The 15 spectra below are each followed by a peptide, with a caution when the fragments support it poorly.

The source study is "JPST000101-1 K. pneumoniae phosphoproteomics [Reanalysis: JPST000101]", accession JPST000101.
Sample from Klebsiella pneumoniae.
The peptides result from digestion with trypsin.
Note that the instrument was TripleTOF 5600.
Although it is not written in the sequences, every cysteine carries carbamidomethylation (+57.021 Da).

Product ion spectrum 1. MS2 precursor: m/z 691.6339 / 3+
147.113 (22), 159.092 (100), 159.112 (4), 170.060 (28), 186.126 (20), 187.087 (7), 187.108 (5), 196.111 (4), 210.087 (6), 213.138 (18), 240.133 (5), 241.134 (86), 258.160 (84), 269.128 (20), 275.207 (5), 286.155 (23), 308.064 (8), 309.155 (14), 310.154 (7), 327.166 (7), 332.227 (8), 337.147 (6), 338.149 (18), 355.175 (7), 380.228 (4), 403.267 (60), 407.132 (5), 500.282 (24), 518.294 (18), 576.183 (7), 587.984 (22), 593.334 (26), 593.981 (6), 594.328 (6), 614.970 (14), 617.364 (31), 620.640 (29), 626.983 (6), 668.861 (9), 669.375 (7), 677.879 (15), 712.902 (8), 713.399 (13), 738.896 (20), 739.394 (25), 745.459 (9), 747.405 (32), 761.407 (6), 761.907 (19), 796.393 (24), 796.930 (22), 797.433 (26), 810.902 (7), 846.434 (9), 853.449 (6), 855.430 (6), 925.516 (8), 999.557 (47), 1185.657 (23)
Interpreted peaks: y1 = 147.113 | y2 = 275.207 | y3 = 332.227 | y4 = 403.267 | y5 = 518.294 | y6 = 617.364 | y7 = 745.459 | b2 = 286.155 | y5-H2O = 500.282 | y10-H3PO4 = 999.557 | y12-H3PO4 = 1185.657 | y12-H3PO4++ = 593.334 | b3-H3PO4 = 355.175 | a2 = 258.160 | int. VS-CO = 159.112 | int. GK = 186.126 | int. VS = 187.108 | immonium W = 159.092
Peptide call: WVS(+79.97)AS(+79.97)VSVGS(+79.97)QKVDAGKK
Chance of being right: 98%
Formula: C80H136N23O35P3

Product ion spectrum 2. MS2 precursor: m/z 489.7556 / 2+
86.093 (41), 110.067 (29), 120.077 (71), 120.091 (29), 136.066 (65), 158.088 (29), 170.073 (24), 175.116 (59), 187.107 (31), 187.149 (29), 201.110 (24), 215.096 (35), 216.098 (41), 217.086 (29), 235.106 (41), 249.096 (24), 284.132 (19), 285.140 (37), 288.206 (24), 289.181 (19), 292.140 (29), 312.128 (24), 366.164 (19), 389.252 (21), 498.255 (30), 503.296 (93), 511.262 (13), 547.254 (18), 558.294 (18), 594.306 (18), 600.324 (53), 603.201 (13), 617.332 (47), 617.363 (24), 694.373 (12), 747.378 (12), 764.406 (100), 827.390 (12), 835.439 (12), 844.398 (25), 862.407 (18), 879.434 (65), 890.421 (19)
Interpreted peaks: y1 = 175.116 | y2 = 288.206 | y3 = 389.252 | y5 = 503.296 | y6 = 617.332 | y7 = 764.406 | y8 = 879.434 | y7-NH3 = 747.378 | y8-NH3 = 862.407 | a2 = 187.107 | int. GGT = 216.098
Peptide call: VDFNGGTLR
Chance of being right: 99%
Formula: C42H67N13O14 | Cleavage: one end was not made by the enzyme

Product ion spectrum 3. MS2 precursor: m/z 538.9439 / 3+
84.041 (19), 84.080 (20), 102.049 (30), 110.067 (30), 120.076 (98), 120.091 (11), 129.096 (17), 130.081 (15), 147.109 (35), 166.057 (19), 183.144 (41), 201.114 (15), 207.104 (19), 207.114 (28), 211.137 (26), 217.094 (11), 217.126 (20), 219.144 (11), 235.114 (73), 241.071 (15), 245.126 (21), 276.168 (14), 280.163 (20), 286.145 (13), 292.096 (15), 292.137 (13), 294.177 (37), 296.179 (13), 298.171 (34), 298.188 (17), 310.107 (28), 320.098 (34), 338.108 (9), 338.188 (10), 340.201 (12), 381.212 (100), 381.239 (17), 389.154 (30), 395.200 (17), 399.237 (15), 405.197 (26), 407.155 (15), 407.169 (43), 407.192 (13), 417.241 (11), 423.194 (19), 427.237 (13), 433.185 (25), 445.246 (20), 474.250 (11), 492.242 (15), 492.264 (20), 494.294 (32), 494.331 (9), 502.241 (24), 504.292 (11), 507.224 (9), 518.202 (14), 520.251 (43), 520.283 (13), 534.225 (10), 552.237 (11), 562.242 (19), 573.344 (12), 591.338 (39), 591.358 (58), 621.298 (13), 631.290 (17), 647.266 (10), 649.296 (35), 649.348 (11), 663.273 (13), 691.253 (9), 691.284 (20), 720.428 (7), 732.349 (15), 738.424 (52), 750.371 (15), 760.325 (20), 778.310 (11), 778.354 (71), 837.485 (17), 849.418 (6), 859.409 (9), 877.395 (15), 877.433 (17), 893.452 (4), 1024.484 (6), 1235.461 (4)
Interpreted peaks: y2 = 294.177 | y3 = 381.212 | y4 = 494.294 | y5 = 591.358 | y5++ = 296.179 | y6 = 738.424 | y7 = 837.485 | b3 = 292.137 | b4 = 407.169 | b5 = 520.251 | b6 = 649.296 | b8 = 877.395 | b9 = 1024.484 | y2-H2O = 276.168 | y5-H2O = 573.344 | y13-H2O++ = 750.371 | b4-H2O = 389.154 | b5-H2O = 502.241 | b6-H2O = 631.290 | b7-H2O = 760.325 | b8-H2O = 859.409 | a6 = 621.298 | int. FPIS = 445.246 | immonium K-NH3 = 84.080
Peptide call: PHGDLEEVFPISFK
Chance of being right: 99%
Formula: C76H111N17O22

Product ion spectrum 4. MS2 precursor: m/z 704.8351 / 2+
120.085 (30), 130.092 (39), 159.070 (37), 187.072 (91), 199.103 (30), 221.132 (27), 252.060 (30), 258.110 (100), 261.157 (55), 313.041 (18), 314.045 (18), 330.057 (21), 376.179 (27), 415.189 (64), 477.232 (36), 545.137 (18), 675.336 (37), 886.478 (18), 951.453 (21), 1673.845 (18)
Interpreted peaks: y2 = 261.157 | y4 = 477.232 | y6 = 675.336 | y8 = 951.453 | b2 = 187.072 | b3 = 258.110
Peptide call: DAAVTFEPTTN(+0.98)NK
Chance of being right: 95%
Formula: C60H93N15O24

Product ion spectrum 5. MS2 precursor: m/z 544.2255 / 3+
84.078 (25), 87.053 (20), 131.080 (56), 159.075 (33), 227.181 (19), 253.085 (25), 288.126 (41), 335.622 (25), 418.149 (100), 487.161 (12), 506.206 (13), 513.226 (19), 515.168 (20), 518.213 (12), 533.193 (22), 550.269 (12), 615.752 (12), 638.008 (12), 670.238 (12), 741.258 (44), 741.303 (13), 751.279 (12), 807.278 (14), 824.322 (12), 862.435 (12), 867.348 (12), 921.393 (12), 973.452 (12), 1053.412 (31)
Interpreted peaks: y2 = 418.149 | y4 = 670.238 | y4++ = 335.622 | b2 = 159.075 | y3-H2O = 515.168 | a2 = 131.080
Peptide call: SAELLDNM(+15.99)AHDY(+79.97)R
Chance of being right: 60%

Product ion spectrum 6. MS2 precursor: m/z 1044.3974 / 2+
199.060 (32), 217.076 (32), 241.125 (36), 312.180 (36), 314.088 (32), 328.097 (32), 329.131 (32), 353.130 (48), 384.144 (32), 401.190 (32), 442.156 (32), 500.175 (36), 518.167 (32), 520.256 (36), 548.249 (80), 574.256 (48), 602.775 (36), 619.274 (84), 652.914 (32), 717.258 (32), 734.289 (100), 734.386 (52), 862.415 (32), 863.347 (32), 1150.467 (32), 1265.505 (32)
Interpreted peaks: b4 = 548.249 | b5 = 619.274 | b7 = 863.347 | b10 = 1150.467 | b11 = 1265.505 | y5-H2O = 518.167 | b3-NH3 = 384.144 | a4 = 520.256
Peptide call: REDFAN(+0.98)ETADDSEAGDSEE
Chance of being right: 60%

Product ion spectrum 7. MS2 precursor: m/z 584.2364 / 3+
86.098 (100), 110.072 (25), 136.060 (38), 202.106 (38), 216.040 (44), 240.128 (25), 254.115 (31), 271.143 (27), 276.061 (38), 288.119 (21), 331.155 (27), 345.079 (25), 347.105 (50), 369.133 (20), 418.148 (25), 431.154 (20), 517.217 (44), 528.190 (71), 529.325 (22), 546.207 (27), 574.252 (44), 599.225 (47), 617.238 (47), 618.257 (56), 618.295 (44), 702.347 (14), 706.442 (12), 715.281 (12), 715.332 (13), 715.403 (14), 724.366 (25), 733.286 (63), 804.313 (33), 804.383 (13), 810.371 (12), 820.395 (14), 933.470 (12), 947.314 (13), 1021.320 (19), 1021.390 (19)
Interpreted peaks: y3 = 517.217 | y4 = 618.257 | y5 = 733.286 | y6 = 804.313 | y8 = 1021.390 | b3 = 271.143 | b5 = 546.207 | b6 = 617.238 | y5-H2O = 715.281 | b3-NH3 = 254.115 | b5-H2O = 528.190 | b6-H2O = 599.225 | int. ADT = 288.119 | int. ACD = 347.105 | immonium L/I = 86.098 | immonium Y(ph) = 216.040
Peptide call: QAACDALGCADTY(+79.97)VR
Chance of being right: 99%
Formula: C67H108N21O28PS2

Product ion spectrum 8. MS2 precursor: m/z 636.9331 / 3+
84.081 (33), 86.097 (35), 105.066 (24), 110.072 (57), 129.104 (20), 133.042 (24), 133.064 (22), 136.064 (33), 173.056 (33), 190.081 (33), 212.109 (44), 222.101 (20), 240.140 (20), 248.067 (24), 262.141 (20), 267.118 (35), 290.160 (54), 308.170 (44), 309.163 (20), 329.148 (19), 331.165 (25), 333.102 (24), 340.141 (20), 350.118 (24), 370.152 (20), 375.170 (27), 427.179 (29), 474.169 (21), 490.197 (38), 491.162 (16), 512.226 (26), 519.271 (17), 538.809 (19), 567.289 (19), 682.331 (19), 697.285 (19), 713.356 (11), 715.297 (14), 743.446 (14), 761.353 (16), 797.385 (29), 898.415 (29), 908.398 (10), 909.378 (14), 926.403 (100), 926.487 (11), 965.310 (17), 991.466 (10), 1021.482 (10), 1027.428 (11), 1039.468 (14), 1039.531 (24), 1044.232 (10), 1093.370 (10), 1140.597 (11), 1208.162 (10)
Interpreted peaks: y2 = 190.081 | y3 = 350.118 | b3 = 308.170 | b5 = 519.271 | b6 = 682.331 | b8 = 926.403 | b9 = 1039.468 | y2-NH3 = 173.056 | b3-H2O = 290.160 | b8-H2O = 908.398 | b8-NH3 = 909.378 | b9-H2O = 1021.482 | int. PNY = 375.170 | int. PNYD = 490.197 | int. HPNY = 512.226 | immonium L/I = 86.097 | immonium H = 110.072 | immonium C(cam) = 133.042
Peptide call: GIHPNYDEITATCSCGN
Chance of being right: 90%
Formula: C77H117N23O30S2 | Taxon: Klebsiella pneumoniae | Cleavage: one end was not made by the enzyme

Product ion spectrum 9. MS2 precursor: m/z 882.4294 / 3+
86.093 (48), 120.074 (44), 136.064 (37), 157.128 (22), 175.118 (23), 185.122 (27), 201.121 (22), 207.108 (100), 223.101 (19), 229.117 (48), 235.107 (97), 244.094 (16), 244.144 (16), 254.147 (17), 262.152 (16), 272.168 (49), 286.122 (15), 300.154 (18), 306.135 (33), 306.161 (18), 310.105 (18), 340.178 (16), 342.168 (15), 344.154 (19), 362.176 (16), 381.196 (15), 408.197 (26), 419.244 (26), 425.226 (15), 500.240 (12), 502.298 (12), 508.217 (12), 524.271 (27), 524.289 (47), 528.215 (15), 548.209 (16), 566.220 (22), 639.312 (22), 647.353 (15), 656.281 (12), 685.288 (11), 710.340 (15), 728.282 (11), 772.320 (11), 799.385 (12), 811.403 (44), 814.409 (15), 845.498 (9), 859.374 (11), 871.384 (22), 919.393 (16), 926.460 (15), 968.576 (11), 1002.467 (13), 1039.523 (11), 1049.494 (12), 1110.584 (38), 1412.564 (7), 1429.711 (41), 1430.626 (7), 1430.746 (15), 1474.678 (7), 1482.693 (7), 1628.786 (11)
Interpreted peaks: y1 = 175.118 | y2 = 262.152 | y4 = 524.289 | y5 = 639.312 | y6 = 710.340 | y7 = 811.403 | y9 = 1039.523 | b2 = 235.107 | y2-H2O = 244.144 | int. LDA = 300.154
Peptide call: SFALLDAFVDHGFDAIDTADVYSR
Chance of being right: 90%
Formula: C120H173N29O39 | Cleavage: one end was not made by the enzyme

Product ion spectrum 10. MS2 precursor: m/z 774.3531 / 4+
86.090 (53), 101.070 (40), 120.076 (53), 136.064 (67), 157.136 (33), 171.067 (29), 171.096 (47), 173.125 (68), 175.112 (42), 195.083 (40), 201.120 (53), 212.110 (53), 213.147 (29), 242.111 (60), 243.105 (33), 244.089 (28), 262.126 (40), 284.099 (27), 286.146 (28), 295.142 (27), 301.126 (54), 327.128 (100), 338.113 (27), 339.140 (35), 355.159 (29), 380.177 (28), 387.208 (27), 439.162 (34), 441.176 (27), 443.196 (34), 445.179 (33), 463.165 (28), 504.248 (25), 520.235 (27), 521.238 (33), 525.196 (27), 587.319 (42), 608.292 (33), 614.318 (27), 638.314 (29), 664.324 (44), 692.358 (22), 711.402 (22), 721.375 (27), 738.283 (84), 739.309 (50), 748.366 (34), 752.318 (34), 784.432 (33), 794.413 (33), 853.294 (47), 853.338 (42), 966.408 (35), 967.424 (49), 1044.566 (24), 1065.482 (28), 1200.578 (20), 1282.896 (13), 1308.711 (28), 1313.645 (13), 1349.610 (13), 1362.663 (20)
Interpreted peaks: y3 = 521.238 | y5 = 738.283 | y6 = 853.338 | y7 = 966.408 | y8 = 1065.482
Peptide call: TSAVNWCPNDQTVLANEQVIDGCCWR picked at isotope +1
Chance of being right: 45%

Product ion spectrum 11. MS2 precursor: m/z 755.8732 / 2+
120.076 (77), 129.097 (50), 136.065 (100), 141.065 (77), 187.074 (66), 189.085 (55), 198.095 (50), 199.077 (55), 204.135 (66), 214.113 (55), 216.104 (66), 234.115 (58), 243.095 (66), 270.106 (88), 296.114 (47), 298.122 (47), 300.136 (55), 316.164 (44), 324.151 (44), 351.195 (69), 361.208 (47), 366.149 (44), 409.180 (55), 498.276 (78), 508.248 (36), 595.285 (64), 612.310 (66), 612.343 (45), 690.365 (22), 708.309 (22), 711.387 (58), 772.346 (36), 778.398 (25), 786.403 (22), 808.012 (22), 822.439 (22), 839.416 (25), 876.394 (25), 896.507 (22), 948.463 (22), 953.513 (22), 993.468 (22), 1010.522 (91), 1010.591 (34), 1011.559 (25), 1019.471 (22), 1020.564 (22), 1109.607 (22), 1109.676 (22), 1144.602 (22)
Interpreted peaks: y2 = 204.135 | y4 = 498.276 | y5 = 612.310 | y6 = 711.387 | y10 = 1010.522 | b2 = 187.074 | y5-NH3 = 595.285 | y10-NH3 = 993.468 | b3-H2O = 270.106
Peptide call: ADTNVGGGQVNFFGK
Chance of being right: 90%
Formula: C66H99N19O22 | Cleavage: one end was not made by the enzyme

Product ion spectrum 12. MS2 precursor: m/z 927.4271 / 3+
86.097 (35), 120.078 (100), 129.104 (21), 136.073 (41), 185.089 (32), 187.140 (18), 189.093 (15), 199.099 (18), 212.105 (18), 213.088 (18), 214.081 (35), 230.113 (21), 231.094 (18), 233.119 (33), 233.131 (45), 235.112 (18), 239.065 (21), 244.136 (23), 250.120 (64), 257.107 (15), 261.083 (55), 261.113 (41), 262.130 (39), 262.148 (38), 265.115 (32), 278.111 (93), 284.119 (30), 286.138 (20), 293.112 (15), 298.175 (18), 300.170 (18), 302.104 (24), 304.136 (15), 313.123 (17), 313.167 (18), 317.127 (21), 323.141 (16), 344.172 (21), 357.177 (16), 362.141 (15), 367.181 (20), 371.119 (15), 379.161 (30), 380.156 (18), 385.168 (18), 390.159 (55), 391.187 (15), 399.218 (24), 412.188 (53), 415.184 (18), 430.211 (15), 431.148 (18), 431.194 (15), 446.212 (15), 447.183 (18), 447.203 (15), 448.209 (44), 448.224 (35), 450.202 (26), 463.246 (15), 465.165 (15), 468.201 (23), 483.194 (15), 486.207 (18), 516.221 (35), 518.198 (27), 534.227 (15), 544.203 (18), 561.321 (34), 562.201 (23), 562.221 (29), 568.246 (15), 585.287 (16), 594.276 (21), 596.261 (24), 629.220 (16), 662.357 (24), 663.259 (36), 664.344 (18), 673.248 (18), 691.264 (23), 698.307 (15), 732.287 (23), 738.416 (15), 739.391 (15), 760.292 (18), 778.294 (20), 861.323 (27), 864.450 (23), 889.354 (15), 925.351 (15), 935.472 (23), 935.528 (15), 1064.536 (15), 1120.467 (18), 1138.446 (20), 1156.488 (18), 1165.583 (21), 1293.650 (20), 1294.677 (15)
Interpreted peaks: y5 = 662.357 | y7 = 864.450 | y8 = 935.472 | y9 = 1064.536 | y10 = 1165.583 | y12 = 1293.650 | y14++ = 739.391 | b2 = 278.111 | b3 = 379.161 | b2-NH3 = 261.083 | b3-NH3 = 362.141 | b10-H2O = 1138.446 | a2 = 250.120 | int. GAT-H2O = 212.105 | int. GAT = 230.113 | int. EGDE = 431.148 | int. YEGD = 465.165 | int. PYEGD = 562.221 | int. PYEGDE = 691.264 | immonium L/I = 86.097 | immonium Y = 136.073
Peptide call: NYTPYEGDESFLAGATEATTKLWDT
Chance of being right: 90%
Formula: C124H178N28O45 | Cleavage: one end was not made by the enzyme

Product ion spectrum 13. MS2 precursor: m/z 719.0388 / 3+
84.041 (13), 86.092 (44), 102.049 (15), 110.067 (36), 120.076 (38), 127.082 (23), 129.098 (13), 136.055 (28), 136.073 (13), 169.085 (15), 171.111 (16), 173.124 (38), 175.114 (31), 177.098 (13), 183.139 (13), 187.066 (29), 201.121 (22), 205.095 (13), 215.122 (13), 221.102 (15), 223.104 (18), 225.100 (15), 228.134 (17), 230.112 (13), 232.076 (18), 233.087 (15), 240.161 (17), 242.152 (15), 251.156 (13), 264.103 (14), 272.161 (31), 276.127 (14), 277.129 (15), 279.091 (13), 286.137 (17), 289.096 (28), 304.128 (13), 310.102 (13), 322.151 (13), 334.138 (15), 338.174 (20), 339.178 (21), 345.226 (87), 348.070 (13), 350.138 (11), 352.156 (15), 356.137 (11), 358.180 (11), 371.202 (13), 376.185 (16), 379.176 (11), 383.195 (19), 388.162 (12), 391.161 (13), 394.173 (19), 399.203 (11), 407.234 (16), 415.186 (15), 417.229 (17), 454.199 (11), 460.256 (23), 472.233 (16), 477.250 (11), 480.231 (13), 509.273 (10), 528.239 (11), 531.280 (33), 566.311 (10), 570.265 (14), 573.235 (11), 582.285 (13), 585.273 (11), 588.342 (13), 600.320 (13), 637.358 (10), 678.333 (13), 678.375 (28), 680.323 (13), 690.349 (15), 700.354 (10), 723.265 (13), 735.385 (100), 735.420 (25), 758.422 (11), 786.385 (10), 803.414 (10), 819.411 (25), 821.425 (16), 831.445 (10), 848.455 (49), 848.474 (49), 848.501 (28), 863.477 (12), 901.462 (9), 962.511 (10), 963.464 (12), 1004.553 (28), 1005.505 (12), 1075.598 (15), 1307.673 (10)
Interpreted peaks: y3 = 345.226 | y4 = 460.256 | y5 = 531.280 | y7 = 735.385 | y8 = 848.455 | y10 = 1004.553 | y11 = 1075.598 | y16++ = 803.414 | b2 = 201.121 | y8-NH3 = 831.445 | int. AGV = 228.134 | int. SAL = 272.161 | int. CAG = 289.096 | int. FAD = 334.138 | int. GFAD = 391.161 | immonium Y = 136.073
Peptide call: SLGEYSALVCAGVIGFADAVR
Chance of being right: 90%
Formula: C95H151N25O30S | Cleavage: one end was not made by the enzyme

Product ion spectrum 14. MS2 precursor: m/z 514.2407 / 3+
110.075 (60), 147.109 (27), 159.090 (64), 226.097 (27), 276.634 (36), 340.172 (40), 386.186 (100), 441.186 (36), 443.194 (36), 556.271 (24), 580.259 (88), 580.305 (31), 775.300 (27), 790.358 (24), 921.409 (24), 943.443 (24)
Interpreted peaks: b3 = 386.186 | b4 = 443.194 | b5 = 580.259 | b7++ = 441.186 | y8-H2O = 943.443 | immonium W = 159.090
Peptide call: RNN(+0.98)GHWDFTAHGK
Chance of being right: 35%
Lower-ranked matches: RN(+0.98)NGHWDFTAHGK, 5%
Localization is not certain.

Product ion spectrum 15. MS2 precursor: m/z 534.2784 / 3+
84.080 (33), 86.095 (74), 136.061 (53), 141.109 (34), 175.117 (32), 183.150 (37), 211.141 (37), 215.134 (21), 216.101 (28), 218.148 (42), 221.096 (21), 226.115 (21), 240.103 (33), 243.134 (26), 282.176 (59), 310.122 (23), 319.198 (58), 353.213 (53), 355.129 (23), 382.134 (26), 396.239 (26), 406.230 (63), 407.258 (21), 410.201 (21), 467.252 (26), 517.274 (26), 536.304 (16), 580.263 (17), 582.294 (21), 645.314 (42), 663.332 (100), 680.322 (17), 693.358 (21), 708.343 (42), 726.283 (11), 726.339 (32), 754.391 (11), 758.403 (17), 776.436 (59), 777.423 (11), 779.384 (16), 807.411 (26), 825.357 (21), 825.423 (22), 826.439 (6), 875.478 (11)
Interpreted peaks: y2 = 218.148 | y3 = 319.198 | y4 = 406.230 | y6 = 663.332 | y8 = 875.478 | b3 = 282.176 | b4 = 353.213 | b6 = 582.294 | b8 = 726.339 | b9 = 825.423 | y6-H2O = 645.314 | y7-H2O = 758.403 | b8-H2O = 708.343 | b9-H2O = 807.411 | int. LE = 243.134 | immonium K-NH3 = 84.080 | immonium L/I = 86.095
Peptide call: APLANN(+0.98)GSVLEQSTAK
Chance of being right: 90%
Lower-ranked matches: APLAN(+0.98)NGSVLEQSTAK, 5%
Localization is not certain.
Formula: C67H113N19O26